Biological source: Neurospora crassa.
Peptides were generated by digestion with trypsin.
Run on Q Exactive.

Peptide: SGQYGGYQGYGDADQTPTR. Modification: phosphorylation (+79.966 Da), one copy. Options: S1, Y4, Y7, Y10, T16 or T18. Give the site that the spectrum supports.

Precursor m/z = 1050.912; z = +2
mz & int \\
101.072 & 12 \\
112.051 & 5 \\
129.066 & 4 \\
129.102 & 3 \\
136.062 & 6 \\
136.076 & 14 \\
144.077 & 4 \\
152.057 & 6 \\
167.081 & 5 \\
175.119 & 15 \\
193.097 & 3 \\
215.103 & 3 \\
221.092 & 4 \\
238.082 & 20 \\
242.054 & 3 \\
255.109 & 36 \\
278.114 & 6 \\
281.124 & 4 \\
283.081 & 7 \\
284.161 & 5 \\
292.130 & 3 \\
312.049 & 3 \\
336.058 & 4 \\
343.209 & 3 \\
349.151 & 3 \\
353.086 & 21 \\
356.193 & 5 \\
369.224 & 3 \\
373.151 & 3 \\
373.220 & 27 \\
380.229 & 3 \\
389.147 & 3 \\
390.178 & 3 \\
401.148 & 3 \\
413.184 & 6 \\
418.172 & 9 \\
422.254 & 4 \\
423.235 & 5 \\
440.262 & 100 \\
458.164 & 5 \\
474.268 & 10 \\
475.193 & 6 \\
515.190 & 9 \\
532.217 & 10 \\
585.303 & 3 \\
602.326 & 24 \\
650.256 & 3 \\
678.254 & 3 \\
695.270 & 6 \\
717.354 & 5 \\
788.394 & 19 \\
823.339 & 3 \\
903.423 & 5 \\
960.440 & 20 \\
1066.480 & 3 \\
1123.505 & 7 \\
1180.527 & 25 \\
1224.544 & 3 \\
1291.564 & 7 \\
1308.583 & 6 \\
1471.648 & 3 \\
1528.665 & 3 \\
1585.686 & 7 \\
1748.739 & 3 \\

It is on S1, making the peptide S[Phospho]GQYGGYQGYGDADQTPTR. The fragment evidence, b3 at 353.086 and y16 at 1748.739, agrees with S1 but not with Y4. S1, not Y7, is consistent with b3 at 353.086, y14 at 1528.665 and y15 at 1585.686. b3 at 353.086, y10 at 1123.505 and y11 at 1180.527: consistent with S1, not with Y10.

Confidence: very likely
Marked peaks: 101.072 -> imm Q, 136.076 -> imm Y, 175.119 -> y1, 193.097 -> int YG-CO, 221.092 -> int YG, 255.109 -> b3-H3PO4, 278.114 -> int YGG, 292.130 -> int QY, 336.058 -> b3-NH3, 349.151 -> int GQY, 353.086 -> b3, 356.193 -> y3-NH3, 373.220 -> y3, 418.172 -> b4-H3PO4, 474.268 -> y4, 475.193 -> b5-H3PO4, 532.217 -> b6-H3PO4, 585.303 -> y5-NH3, 602.326 -> y5, 717.354 -> y6, 788.394 -> y7, 823.339 -> b8-H3PO4, 903.423 -> y8, 960.440 -> y9, 1123.505 -> y10, 1180.527 -> y11, 1291.564 -> y12-NH3, 1308.583 -> y12, 1471.648 -> y13, 1528.665 -> y14, 1585.686 -> y15, 1748.739 -> y16